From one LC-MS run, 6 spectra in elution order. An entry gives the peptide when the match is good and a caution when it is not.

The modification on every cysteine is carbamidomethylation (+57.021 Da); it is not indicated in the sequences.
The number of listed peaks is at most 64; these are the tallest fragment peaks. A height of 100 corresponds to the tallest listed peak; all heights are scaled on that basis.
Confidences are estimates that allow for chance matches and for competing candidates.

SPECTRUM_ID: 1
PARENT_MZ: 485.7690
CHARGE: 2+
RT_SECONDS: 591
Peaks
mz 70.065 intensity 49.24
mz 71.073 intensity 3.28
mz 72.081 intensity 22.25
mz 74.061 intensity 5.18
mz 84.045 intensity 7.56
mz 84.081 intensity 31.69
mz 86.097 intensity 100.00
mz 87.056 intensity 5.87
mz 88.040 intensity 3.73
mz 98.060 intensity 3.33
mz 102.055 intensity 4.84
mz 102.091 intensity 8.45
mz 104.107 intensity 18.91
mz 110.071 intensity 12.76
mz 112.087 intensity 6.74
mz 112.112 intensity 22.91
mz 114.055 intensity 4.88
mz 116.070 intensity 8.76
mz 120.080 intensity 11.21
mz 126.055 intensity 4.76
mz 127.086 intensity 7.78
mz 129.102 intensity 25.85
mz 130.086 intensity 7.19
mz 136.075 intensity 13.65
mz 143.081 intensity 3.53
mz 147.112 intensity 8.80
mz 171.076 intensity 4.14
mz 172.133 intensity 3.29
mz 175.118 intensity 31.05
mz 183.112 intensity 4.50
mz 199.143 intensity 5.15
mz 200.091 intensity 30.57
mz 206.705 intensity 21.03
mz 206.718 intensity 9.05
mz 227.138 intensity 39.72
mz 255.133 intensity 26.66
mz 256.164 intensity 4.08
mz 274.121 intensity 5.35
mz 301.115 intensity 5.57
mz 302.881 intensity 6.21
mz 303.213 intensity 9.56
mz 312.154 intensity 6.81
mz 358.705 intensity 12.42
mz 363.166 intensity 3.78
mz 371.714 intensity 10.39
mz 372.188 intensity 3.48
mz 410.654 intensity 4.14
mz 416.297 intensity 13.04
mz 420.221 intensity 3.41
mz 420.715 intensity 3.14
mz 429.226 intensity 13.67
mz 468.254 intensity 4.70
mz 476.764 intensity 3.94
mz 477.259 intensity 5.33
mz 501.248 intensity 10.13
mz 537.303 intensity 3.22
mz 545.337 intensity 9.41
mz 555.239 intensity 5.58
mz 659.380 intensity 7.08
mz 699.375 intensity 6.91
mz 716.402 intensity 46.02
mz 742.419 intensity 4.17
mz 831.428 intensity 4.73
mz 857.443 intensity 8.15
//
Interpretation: [Delta:H(2)C(2)]-LDGNEIKR
Reliability: 55%
Next best: nothing close
Identified fragments: 86.097 is imm(L/I), 716.402 is y6, 227.138 is a2, 84.081 is imm(K-NH3), 175.118 is y1, 255.133 is b2, 112.112 is a1, 416.297 is y3, 358.705 is y6^2+, 303.213 is y2, 545.337 is y4, 84.045 is imm(E-H2O), 659.380 is y5, 699.375 is y6-NH3, 312.154 is b3, 112.087 is imm(R-NH3), 87.056 is imm(N), 555.239 is b5, 301.115 is internal-GNE, 477.259 is parent-NH3^2+, 102.055 is imm(E), 831.428 is y7, 476.764 is parent-H2O^2+, 88.040 is imm(D)

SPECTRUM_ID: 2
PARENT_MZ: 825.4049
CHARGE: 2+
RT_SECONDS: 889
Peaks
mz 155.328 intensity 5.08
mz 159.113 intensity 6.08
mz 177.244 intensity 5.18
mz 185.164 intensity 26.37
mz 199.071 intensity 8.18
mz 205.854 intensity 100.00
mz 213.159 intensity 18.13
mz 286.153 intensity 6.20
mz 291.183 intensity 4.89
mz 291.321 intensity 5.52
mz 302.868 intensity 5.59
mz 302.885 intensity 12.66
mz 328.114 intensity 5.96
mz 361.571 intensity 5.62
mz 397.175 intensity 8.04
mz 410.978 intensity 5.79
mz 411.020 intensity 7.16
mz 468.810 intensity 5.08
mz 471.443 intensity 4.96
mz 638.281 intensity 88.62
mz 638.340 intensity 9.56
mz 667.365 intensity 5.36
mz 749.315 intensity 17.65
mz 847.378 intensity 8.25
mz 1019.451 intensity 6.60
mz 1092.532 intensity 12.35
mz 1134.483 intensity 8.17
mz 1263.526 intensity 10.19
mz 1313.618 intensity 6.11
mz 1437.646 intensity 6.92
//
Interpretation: LVESEGGLVQPGSSM[Dioxidation]K
Reliability: 40%
Next best: nothing close
Identified fragments: 638.281 is y6, 185.164 is a2, 213.159 is b2, 749.315 is y7-NH3, 1092.532 is y11, 397.175 is y3, 1437.646 is y14

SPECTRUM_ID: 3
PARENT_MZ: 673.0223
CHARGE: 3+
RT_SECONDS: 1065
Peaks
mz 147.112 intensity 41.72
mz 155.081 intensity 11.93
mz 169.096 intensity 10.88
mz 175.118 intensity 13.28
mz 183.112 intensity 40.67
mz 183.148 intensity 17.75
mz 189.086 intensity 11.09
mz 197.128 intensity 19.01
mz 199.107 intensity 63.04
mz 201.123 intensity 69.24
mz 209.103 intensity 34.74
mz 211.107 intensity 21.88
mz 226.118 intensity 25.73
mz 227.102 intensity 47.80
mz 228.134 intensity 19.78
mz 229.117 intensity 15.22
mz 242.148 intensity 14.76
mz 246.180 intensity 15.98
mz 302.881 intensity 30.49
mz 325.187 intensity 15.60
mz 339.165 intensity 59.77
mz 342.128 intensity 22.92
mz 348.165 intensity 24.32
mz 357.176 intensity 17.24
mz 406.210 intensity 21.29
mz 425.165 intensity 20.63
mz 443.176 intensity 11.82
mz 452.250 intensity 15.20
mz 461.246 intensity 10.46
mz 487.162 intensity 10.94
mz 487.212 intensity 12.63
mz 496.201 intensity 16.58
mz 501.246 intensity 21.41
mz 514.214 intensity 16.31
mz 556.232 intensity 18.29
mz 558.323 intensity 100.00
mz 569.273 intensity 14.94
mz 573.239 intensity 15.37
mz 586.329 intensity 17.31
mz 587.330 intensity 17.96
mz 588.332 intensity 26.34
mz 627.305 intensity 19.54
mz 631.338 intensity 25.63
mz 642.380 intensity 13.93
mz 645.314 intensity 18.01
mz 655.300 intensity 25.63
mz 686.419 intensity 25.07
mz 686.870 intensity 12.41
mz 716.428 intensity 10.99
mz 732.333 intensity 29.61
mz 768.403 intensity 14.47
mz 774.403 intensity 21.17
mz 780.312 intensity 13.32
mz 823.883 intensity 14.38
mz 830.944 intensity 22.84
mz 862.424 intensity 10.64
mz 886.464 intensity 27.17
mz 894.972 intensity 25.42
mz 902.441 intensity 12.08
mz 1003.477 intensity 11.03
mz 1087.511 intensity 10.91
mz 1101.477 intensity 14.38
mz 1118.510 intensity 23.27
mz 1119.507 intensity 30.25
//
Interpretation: EVQLQESGPELVKPGASVK and a sodium ion in place of a proton (+21.982 Da), position not fixed by the fragments
Reliability: 40%
Next best: nothing close
Identified fragments: 558.323 is y6, 201.123 is a2, 339.165 is b3-H2O, 147.112 is y1, 886.464 is y17-NH3^2+, 226.118 is internal-PGA, 894.972 is y17^2+, 686.419 is y7, 830.944 is y16^2+, 211.107 is b2-H2O, 774.403 is y15^2+, 357.176 is b3, 246.180 is y2, 229.117 is b2, 452.250 is b4-H2O, 1101.477 is b10-H2O

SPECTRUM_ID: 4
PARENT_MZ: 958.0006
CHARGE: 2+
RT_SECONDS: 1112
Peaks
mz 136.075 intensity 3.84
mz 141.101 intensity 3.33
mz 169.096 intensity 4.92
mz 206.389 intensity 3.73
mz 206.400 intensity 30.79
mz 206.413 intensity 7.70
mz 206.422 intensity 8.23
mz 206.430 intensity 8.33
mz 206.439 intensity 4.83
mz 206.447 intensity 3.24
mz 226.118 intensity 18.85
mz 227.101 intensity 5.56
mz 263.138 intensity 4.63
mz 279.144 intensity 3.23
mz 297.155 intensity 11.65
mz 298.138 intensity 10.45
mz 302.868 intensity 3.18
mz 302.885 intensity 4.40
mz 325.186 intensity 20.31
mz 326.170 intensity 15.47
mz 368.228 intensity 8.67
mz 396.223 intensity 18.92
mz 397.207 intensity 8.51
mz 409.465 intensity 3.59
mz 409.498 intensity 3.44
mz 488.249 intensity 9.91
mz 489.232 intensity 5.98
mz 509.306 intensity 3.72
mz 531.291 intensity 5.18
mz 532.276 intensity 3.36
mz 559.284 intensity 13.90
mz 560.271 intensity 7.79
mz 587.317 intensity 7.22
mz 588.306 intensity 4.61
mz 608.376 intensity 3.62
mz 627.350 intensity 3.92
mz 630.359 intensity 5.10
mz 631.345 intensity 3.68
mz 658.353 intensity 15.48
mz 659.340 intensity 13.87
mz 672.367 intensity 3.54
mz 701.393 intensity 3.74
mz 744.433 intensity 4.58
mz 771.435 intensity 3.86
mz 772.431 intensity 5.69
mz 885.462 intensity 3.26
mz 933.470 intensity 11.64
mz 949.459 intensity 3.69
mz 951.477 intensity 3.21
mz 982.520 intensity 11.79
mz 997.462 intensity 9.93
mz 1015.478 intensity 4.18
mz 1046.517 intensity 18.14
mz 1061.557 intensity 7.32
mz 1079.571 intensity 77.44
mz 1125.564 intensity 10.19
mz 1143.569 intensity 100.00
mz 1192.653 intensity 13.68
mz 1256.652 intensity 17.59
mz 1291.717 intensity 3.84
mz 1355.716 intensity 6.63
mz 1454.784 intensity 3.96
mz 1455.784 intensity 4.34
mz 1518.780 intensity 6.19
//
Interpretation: APQVYVLPPPAEEM[Oxidation]TKK isolated at M+1
Reliability: 90%
Next best: nothing close
Identified fragments: 1143.569 is y10, 1079.571 is y10-CH4SO, 325.186 is internal-PQV, 396.223 is b4, 1046.517 is y9, 1256.652 is y11, 658.353 is b6, 559.284 is b5, 1192.653 is y11-CH4SO, 982.520 is y9-CH4SO, 297.155 is b3, 298.138 is internal-PAE, 1125.564 is y10-H2O, 488.249 is internal-PQVY, 368.228 is a4, 587.317 is internal-PQVYV, 1355.716 is y12, 1518.780 is y13, 531.291 is a5, 630.359 is a6, 169.096 is b2, 1455.784 is y13-CH4SO iso1, 1454.784 is y13-CH4SO, 771.435 is b7, 1291.717 is y12-CH4SO, 136.075 is imm(Y), 949.459 is y8, 141.101 is a2, 885.462 is y8-CH4SO, 279.144 is b3-H2O

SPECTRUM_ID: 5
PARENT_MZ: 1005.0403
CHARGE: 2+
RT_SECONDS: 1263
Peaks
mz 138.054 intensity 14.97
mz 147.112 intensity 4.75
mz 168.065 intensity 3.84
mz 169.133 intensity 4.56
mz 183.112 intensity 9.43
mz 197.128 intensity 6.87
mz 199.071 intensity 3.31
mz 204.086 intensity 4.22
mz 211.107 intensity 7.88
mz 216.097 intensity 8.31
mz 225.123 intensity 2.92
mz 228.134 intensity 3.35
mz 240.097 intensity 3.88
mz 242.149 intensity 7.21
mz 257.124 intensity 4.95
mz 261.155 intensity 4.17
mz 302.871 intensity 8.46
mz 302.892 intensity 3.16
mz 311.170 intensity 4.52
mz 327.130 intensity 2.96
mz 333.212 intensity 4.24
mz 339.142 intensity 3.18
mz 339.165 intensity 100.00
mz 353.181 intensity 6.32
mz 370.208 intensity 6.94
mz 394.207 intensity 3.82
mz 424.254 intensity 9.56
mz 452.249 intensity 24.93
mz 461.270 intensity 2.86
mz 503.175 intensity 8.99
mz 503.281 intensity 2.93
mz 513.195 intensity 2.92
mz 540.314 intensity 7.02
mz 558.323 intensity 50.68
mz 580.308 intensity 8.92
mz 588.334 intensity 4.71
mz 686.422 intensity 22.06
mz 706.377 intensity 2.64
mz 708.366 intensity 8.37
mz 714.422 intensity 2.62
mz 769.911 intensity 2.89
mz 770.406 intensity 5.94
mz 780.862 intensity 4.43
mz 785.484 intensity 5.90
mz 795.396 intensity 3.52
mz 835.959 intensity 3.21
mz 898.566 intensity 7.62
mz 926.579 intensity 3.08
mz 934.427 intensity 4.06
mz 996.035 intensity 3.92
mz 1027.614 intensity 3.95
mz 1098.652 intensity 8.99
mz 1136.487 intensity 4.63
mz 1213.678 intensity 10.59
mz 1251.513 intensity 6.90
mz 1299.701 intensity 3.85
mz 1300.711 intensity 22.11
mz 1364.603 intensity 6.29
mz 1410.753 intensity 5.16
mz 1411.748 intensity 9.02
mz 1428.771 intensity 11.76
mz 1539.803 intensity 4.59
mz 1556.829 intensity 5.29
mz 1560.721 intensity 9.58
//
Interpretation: QLQLGKSLEEQGVTHNVK isolated at M+1
Reliability: 50%
Next best: nothing close
Identified fragments: 1411.748 is b13 iso1, 242.149 is b2, 540.314 is b5, 370.208 is b3, 353.181 is b3-NH3, 1410.753 is b13, 147.112 is y1, 996.035 is parent-NH3^2+, 225.123 is b2-NH3

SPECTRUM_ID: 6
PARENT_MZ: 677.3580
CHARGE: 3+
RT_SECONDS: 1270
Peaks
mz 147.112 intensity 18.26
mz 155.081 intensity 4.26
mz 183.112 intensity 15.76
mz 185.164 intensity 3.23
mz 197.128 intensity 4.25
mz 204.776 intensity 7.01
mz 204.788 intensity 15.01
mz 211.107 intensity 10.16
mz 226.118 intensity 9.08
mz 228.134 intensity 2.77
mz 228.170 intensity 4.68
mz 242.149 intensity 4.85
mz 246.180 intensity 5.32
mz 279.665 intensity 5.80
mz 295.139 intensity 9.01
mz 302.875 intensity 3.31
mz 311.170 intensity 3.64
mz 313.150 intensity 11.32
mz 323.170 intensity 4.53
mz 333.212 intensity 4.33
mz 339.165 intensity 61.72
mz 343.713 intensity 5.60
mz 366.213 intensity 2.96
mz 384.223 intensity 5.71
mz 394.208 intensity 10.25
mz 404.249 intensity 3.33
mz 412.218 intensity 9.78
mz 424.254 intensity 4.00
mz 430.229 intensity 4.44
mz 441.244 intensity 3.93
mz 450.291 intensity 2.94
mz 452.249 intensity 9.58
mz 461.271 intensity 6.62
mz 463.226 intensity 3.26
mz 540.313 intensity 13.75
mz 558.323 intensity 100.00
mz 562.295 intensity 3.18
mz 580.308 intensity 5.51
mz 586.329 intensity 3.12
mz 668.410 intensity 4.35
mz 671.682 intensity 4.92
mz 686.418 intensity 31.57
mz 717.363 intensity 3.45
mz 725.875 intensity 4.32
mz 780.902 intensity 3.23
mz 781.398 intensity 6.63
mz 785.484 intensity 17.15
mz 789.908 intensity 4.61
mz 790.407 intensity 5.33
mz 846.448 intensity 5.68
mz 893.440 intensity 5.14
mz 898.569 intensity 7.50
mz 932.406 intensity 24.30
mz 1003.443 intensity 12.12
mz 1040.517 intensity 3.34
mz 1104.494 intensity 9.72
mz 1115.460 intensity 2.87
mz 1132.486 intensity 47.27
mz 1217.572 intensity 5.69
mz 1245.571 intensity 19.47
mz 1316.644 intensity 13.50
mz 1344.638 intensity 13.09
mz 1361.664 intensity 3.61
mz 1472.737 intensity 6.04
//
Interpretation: [Formyl]-QAYLQQSGAELVRPGASVK
Reliability: 85%
Next best: nothing close
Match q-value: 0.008
Identified fragments: 558.323 is y6, 147.112 is y1, 540.313 is y6-H2O, 1316.644 is b12, 313.150 is internal-PGAS, 412.218 is internal-PGASV, 1104.494 is b10, 226.118 is internal-PGA, 461.271 is y5, 1472.737 is b13, 279.665 is y6^2+, 1217.572 is b11, 246.180 is y2, 671.682 is parent-NH3^3+, 228.170 is y2-H2O, 333.212 is y3, 404.249 is y4

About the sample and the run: Species of origin: Mus musculus. The sample: genotype: wild type; treatment: IgG control pull-down. Protease used: trypsin. Fragmentation by HCD; spectra measured on Q Exactive.